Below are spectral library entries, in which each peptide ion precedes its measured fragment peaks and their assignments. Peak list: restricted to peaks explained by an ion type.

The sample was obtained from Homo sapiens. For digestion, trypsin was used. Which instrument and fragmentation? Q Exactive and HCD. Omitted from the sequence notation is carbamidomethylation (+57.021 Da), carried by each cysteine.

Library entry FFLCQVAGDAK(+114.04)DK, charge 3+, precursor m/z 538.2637
[101.072, 123] = immonium Q
[120.081, 999] = immonium F
[129.103, 327] = y1-H2O
[130.087, 165] = y1-NH3
[147.113, 259] = y1
[244.129, 81] = y2-H2O
[267.150, 187] = a2
[295.145, 143] = b2
[504.280, 87] = y3
[575.315, 109] = y4
[747.365, 212] = y6
[818.404, 148] = y7
Certainty: confident